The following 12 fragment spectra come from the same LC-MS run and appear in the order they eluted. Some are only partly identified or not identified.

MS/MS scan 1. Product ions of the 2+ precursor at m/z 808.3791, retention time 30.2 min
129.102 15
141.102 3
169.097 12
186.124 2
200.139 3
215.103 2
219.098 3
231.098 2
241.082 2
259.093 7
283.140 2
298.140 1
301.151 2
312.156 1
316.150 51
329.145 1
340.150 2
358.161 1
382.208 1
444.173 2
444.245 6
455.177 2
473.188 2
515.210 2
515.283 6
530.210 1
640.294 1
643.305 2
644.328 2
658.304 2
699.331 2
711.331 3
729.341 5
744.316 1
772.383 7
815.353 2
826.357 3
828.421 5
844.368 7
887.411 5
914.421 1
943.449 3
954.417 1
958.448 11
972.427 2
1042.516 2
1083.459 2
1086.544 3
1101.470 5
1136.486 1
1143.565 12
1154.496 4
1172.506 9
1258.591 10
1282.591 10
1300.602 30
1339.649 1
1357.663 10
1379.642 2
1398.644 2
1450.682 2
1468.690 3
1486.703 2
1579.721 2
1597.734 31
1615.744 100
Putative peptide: EEVDGKADGAEAKPAE - 0.99
Bond coverage: 14 of 15
Peaks accounted for:
- 141.102: int. PA-CO
- 169.097: int. PA
- 186.124: int. GK
- 200.139: int. KA
- 215.103: int. VD
- 219.098: y2
- 231.098: a2
- 241.082: b2-H2O
- 259.093: b2
- 298.140: y3-H2O
- 301.151: int. DGK
- 316.150: y3
- 329.145: int. GAEA
- 340.150: b3-H2O
- 358.161: b3
- 444.245: y4
- 455.177: b4-H2O
- 473.188: b4
- 515.283: y5
- 530.210: b5
- 640.294: b6-H2O
- 644.328: y6
- 658.304: b6
- 699.331: b14++
- 711.331: b7-H2O
- 729.341: b7
- 772.383: y8
- 826.357: b8-H2O
- 844.368: b8
- 887.411: y9
- 954.417: b10-H2O
- 958.448: y10
- 972.427: b10
- 1083.459: b11-H2O
- 1086.544: y11
- 1101.470: b11
- 1143.565: y12
- 1154.496: b12-H2O
- 1172.506: b12
- 1258.591: y13
- 1282.591: b13-H2O
- 1300.602: b13
- 1339.649: y14-H2O
- 1357.663: y14
- 1379.642: b14-H2O
- 1450.682: b15-H2O
- 1468.690: b15
- 1486.703: y15
- 1615.744: precursor

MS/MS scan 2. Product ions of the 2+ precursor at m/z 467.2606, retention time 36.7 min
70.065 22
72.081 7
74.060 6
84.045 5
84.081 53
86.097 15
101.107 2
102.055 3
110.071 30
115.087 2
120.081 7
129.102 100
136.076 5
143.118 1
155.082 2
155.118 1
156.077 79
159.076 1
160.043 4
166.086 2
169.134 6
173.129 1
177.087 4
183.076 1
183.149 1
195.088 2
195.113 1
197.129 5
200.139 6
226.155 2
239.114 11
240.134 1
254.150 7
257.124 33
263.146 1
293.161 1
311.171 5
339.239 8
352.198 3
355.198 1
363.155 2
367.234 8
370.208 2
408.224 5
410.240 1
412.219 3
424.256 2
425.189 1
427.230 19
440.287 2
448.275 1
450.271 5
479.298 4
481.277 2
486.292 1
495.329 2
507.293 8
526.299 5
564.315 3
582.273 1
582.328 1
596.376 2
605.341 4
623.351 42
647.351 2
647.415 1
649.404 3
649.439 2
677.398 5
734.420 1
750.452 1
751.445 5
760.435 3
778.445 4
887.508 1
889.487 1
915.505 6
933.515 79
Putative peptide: [Gln->pyro-Glu]-QAKPVGITH - 0.99
Bond coverage: 7 of 8
Peaks accounted for:
- 70.065: P immonium
- 72.081: V immonium
- 74.060: T immonium
- 84.045: a1
- 84.081: K-NH3 immonium
- 86.097: L/I immonium
- 101.107: K immonium
- 110.071: H immonium
- 155.082: a2
- 156.077: y1
- 169.134: int. PV-CO
- 183.076: b2
- 197.129: int. PV
- 200.139: int. AK
- 226.155: int. KP
- 239.114: y2-H2O
- 254.150: b5++
- 257.124: y2
- 293.161: b3-H2O
- 311.171: b3
- 352.198: y3-H2O
- 367.234: int. PVGI
- 370.208: y3
- 408.224: b4
- 427.230: y4
- 479.298: a5
- 507.293: b5
- 526.299: y5
- 564.315: b6
- 605.341: y6-H2O
- 623.351: y6
- 649.404: a7
- 677.398: b7
- 734.420: y7-NH3
- 750.452: a8
- 751.445: y7
- 760.435: b8-H2O
- 778.445: b8
- 933.515: precursor

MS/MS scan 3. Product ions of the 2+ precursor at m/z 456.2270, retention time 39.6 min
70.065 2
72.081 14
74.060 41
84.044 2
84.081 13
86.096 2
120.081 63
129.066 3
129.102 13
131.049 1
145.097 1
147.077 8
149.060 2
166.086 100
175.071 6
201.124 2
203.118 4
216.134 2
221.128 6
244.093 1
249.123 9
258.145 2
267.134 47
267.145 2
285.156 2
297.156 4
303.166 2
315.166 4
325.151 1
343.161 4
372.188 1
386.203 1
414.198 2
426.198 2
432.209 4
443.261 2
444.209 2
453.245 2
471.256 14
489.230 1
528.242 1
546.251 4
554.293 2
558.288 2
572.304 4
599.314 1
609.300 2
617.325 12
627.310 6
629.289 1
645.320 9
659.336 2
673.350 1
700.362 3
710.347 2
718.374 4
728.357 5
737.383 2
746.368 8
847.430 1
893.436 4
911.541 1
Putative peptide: SSKEGGVTF - 0.99
Bond coverage: 7 of 8
Peaks accounted for:
- 72.081: V immonium
- 74.060: T immonium
- 84.044: E-H2O immonium
- 84.081: K-NH3 immonium
- 120.081: F immonium
- 147.077: a2
- 166.086: y1
- 175.071: b2
- 201.124: int. VT
- 216.134: int. SK
- 244.093: int. EGG
- 249.123: y2-H2O
- 258.145: int. KE
- 267.134: y2
- 285.156: b3-H2O
- 297.156: int. KEG-H2O
- 303.166: b3
- 315.166: int. KEG
- 343.161: int. EGGV
- 372.188: int. KEGG
- 414.198: b4-H2O
- 432.209: b4
- 489.230: b5
- 528.242: b6-H2O
- 546.251: b6
- 617.325: a7
- 627.310: b7-H2O
- 645.320: b7
- 718.374: a8
- 728.357: b8-H2O
- 737.383: y7
- 746.368: b8

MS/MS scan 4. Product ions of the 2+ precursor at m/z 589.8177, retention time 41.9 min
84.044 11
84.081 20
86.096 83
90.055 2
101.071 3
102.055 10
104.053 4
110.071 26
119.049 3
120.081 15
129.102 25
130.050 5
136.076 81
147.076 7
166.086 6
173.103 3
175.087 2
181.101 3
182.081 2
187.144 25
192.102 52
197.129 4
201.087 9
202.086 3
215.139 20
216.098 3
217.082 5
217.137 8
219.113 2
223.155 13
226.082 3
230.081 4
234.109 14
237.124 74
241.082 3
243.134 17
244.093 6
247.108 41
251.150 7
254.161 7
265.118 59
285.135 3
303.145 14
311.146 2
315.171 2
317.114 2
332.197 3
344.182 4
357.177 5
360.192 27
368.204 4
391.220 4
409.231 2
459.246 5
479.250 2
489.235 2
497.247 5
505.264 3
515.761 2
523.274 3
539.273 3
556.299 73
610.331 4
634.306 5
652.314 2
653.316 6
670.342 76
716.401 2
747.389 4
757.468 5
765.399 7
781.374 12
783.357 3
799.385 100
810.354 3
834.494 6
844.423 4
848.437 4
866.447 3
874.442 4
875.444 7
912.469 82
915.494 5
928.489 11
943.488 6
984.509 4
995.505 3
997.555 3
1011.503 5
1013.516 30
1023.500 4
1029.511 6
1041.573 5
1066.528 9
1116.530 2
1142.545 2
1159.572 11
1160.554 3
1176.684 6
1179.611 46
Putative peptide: HIQSRIVYY - 0.30; else other - 0.70
Peaks accounted for:
- 84.044: Q-NH3 immonium
- 86.096: L/I immonium
- 101.071: Q immonium
- 110.071: H immonium
- 136.076: Y immonium
- 182.081: y1
- 223.155: a2
- 251.150: b2
- 834.494: b7
- 928.489: y7
- 997.555: b8
- 1041.573: y8
Probable co-eluting peptide: YTIENPRHF, 2+, precursor 588.79. Ions: y1 166.086, b2 265.118, y2 303.145, y3 459.246, y4 556.299, y5 670.342, y6 799.385, b7 874.442, y7 912.469, b8 1011.503, y8 1013.516

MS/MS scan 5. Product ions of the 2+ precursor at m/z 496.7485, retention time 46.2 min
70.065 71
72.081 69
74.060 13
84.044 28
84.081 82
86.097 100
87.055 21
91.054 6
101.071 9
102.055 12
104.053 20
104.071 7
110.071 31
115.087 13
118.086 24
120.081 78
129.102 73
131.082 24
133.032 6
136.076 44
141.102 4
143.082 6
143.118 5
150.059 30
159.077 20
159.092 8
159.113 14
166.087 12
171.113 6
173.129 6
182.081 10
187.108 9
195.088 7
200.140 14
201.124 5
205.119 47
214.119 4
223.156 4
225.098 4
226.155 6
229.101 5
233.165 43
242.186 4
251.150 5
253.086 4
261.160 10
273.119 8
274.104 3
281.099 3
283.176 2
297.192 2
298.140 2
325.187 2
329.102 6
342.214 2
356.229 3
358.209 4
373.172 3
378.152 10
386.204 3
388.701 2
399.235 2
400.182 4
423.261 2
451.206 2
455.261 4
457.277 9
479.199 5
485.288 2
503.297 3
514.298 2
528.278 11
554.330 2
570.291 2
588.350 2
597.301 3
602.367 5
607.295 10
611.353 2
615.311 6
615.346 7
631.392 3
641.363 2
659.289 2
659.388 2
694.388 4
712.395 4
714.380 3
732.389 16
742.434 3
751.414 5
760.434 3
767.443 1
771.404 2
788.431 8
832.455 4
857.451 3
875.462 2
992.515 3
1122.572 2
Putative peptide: SANIKTPMM - 0.99
Bond coverage: 7 of 8
Peaks accounted for:
- 70.065: P immonium
- 74.060: T immonium
- 84.081: K-NH3 immonium
- 86.097: L/I immonium
- 87.055: N immonium
- 104.053: M immonium
- 131.082: a2
- 150.059: y1
- 159.077: b2
- 273.119: b3
- 281.099: y2
- 356.229: int. NIK
- 358.209: a4
- 378.152: y3
- 386.204: b4
- 457.277: int. NIKT
- 479.199: y4
- 514.298: b5
- 607.295: y5
- 615.346: b6
- 694.388: b7-H2O
- 712.395: b7

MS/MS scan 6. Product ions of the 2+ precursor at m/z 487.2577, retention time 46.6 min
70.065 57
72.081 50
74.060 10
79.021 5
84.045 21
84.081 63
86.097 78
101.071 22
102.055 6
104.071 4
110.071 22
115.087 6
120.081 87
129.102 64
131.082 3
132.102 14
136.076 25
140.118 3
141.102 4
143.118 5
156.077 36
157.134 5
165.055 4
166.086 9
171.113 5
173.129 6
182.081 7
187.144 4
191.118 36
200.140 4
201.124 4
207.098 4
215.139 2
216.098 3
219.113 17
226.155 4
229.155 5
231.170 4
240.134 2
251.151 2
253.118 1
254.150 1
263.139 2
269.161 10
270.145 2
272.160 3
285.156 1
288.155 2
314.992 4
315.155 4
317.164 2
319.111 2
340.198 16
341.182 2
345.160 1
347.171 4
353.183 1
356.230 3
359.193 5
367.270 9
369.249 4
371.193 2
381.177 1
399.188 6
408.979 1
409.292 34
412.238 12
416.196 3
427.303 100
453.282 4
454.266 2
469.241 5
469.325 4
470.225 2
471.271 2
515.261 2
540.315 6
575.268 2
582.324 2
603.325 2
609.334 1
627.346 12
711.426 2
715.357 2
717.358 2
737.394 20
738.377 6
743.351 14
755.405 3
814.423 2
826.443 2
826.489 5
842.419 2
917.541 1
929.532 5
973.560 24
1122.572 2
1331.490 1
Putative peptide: FAQSSIALH - 0.99
Bond coverage: 8 of 8
Peaks accounted for:
- 84.045: Q-NH3 immonium
- 86.097: L/I immonium
- 101.071: Q immonium
- 110.071: H immonium
- 120.081: F immonium
- 156.077: y1
- 191.118: a2
- 219.113: b2
- 251.151: y2-H2O
- 254.150: int. SIA-H2O
- 269.161: y2
- 270.145: int. SSI-H2O
- 272.160: int. SIA
- 288.155: int. SSI
- 340.198: y3
- 347.171: b3
- 359.193: int. SSIA
- 416.196: b4-H2O
- 453.282: y4
- 540.315: y5
- 609.334: y6-H2O
- 627.346: y6
- 737.394: y7-H2O
- 738.377: y7-NH3
- 755.405: y7
- 826.443: y8

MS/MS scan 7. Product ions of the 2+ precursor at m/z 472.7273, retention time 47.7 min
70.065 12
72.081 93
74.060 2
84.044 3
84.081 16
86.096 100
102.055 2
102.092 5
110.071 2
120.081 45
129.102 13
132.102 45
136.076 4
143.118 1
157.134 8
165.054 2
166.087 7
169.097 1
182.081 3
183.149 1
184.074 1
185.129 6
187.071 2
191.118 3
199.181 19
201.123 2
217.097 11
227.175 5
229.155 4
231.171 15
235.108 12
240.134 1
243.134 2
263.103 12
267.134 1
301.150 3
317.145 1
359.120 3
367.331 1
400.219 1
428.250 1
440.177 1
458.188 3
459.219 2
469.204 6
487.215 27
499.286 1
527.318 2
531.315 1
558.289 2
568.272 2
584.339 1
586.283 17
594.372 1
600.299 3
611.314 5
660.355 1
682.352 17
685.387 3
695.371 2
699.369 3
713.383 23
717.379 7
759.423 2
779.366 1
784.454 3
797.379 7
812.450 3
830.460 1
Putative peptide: FDASRTTF - 0.98
Bond coverage: 5 of 7
Peaks accounted for:
- 74.060: T immonium
- 120.081: F immonium
- 166.087: y1
- 235.108: a2
- 263.103: b2
- 267.134: y2
- 611.314: y5
- 682.352: y6
- 779.366: b7
- 797.379: y7
Probable co-eluting peptide: LAVEKAAEL, 2+, precursor 472.28. Ions: y1 132.102, b2 185.129, y5 531.315, y6 660.355, y7 759.423, b8 812.450, y8 830.460

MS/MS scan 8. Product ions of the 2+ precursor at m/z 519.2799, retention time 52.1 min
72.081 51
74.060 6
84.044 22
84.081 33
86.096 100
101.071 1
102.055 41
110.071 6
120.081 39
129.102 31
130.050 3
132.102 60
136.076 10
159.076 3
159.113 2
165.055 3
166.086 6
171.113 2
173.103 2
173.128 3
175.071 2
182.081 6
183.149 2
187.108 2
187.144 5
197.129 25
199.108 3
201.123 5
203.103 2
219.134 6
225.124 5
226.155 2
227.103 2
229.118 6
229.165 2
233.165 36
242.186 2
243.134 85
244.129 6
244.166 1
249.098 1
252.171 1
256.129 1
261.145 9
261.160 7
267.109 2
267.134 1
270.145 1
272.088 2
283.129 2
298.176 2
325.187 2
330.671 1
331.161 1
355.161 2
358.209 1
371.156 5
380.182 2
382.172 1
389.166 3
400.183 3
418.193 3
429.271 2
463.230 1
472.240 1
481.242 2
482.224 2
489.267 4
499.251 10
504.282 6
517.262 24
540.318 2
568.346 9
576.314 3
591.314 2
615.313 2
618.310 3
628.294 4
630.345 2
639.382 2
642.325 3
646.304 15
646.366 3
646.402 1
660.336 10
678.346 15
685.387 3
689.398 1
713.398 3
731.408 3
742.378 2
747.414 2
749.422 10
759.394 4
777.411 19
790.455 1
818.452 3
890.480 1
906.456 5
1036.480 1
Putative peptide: KDSSVELFL - 0.75; else FIKDSSVEL - 0.15
More than one sequence is compatible with the scan.
Peaks accounted for (top candidate):
- 72.081: V immonium
- 84.044: E-H2O immonium
- 84.081: K-NH3 immonium
- 86.096: L/I immonium
- 102.055: E immonium
- 120.081: F immonium
- 132.102: y1
- 227.103: b2-NH3
- 244.129: b2
- 261.160: y2-H2O
- 331.161: b3
- 389.166: int. DSSV
- 400.183: b4-H2O
- 418.193: b4
- 489.267: a5
- 499.251: b5-H2O
- 517.262: b5
- 618.310: a6
- 628.294: b6-H2O
- 646.304: b6
- 759.394: b7
- 906.456: b8
Probable co-eluting peptide: EHPVLLTEAPLNPK, 3+, precursor 519.96. Ions: y2 244.166, b2 267.109, y3 358.209, b4 463.230, y5 568.346, b5 576.314, y6 639.382, b6 689.398

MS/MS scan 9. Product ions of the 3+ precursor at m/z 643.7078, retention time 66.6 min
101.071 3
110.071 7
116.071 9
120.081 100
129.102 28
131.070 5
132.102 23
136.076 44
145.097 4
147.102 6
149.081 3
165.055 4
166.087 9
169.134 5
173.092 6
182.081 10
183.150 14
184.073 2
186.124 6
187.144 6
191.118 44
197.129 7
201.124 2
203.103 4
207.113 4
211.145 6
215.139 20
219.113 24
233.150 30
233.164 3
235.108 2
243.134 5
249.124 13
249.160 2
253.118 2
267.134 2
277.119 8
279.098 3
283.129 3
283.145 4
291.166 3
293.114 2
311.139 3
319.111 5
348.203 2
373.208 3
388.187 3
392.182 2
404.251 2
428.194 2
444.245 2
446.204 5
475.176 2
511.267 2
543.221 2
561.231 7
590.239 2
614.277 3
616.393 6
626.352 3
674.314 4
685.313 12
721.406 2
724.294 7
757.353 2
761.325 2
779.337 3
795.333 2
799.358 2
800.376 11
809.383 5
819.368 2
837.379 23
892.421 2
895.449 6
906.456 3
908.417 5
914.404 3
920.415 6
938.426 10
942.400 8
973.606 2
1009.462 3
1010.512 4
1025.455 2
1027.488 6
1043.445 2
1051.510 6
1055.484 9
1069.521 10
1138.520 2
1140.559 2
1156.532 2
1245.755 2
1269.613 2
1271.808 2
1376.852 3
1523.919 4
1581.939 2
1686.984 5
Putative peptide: EIYFIETKKFLLIGKS - 0.90
Bond coverage: 5 of 15
Peaks accounted for:
- 120.081: F immonium
- 136.076: Y immonium
- 215.139: a2
- 243.134: b2
- 291.166: y3
- 388.187: b3-H2O
- 404.251: y4
- 1245.755: y11-H2O
- 1376.852: y12
- 1523.919: y13
- 1686.984: y14

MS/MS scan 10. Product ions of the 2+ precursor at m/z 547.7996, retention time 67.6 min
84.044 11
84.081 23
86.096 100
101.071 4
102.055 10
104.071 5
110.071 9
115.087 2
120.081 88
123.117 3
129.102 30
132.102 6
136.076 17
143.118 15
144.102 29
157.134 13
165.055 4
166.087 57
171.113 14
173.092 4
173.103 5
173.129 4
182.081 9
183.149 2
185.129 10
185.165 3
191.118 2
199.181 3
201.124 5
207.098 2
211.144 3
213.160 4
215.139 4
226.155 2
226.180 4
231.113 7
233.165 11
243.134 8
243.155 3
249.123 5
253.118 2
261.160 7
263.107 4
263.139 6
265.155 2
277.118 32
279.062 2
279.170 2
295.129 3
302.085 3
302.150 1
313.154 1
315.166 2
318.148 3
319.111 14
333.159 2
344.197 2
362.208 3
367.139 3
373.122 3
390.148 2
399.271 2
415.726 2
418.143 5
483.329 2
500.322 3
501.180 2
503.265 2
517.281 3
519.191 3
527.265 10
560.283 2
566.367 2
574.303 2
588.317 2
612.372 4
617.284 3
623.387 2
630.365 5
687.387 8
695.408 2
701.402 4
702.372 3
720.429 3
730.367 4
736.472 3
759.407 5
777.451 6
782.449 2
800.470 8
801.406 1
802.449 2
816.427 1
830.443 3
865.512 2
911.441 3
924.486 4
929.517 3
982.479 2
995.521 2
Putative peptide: VAM[Oxidation]GKALLEF - 0.99
Bond coverage: 9 of 9
Peaks accounted for:
- 84.044: E-H2O immonium
- 84.081: K-NH3 immonium
- 86.096: L/I immonium
- 102.055: E immonium
- 120.081: F immonium
- 143.118: a2
- 166.087: y1
- 171.113: b2
- 243.134: b5-H2O++
- 277.118: y2-H2O
- 295.129: y2
- 318.148: b3
- 333.159: int. M[Oxidation]GK
- 344.197: b7++
- 503.265: b5
- 574.303: b6
- 623.387: b7-CH4SO
- 687.387: b7
- 720.429: y6
- 736.472: b8-CH4SO
- 777.451: y7
- 800.470: b8
- 865.512: b9-CH4SO
- 924.486: y8
- 929.517: b9
- 995.521: y9
Probable co-eluting peptide: IAFGFHQLY, 2+, precursor 548.28. Ions: y1 182.081, b2 185.129, y4 560.283, b7 801.406, y7 911.441, y8 982.479

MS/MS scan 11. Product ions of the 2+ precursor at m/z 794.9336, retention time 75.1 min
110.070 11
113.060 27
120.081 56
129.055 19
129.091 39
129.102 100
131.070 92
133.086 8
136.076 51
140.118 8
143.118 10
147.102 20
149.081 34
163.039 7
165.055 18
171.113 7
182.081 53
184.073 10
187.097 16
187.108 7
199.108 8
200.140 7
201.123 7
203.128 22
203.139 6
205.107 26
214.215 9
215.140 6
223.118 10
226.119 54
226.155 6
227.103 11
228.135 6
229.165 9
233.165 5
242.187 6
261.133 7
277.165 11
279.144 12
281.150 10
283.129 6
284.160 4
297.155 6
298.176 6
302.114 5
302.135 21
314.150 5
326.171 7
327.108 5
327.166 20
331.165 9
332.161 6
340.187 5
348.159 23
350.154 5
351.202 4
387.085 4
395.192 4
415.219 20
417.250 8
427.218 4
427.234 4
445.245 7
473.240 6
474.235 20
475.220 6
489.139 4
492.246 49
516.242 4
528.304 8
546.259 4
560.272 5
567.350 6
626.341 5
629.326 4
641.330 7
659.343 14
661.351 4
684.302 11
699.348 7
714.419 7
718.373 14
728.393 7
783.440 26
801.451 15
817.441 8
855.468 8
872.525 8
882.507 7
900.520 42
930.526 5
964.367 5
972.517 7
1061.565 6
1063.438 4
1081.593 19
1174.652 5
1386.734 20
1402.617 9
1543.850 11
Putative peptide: SDVIIMLVGNKTDLA - 0.90
Bond coverage: 8 of 14
Peaks accounted for:
- 203.139: y2
- 302.135: b3
- 415.219: b4
- 528.304: b5
- 641.330: b6-H2O
- 659.343: b6
- 661.351: y6
- 718.373: y7
- 817.441: y8
- 930.526: y9
- 1061.565: y10
- 1174.652: y11
- 1386.734: b13

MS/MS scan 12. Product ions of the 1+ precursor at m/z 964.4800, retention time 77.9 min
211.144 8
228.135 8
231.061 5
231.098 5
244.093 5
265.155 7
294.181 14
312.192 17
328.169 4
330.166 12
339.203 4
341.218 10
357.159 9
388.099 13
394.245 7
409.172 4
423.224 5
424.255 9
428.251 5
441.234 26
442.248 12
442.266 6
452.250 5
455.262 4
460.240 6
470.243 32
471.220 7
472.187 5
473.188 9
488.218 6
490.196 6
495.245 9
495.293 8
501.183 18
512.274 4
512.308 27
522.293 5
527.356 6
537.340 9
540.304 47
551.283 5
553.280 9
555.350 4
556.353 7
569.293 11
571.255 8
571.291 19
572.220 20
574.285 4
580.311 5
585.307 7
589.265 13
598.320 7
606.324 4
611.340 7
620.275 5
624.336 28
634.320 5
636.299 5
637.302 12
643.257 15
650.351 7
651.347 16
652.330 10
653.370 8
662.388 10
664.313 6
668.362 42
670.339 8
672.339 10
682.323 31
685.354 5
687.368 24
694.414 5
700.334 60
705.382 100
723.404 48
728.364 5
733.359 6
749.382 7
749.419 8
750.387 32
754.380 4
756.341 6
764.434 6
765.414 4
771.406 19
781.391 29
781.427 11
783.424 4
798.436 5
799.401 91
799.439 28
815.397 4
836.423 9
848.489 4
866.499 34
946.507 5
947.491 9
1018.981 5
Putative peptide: AGMPITEVF - 0.99
Bond coverage: 7 of 8
Peaks accounted for:
- 265.155: y2
- 294.181: int. PIT-H2O
- 312.192: int. PIT
- 330.166: int. TEV
- 357.159: b4
- 441.234: int. PITE
- 442.248: a5
- 470.243: b5
- 495.245: y4
- 540.304: int. PITEV
- 553.280: b6-H2O
- 571.291: b6
- 672.339: a7
- 682.323: b7-H2O
- 687.368: y6-H2O
- 700.334: b7
- 705.382: y6
- 771.406: a8
- 781.391: b8-H2O
- 799.401: b8
- 836.423: y7

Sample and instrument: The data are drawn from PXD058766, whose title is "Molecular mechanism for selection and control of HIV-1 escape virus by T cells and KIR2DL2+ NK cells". Species in the dataset: Homo sapiens and Human immunodeficiency virus 1. Sample details: strain: CD4.221-C*12:02; material: B lymphoblastoid cells; treatment: HIV-1 NL4-3 PolV472A infection; genotype: virus Pol V472A mutant; time: 3 days post infection; extract: HLA class I peptides (W6/32 immunoprecipitation); fraction: even fraction pool. These peptides were analyzed without prior protease digestion. The measurements were made on Q Exactive HF.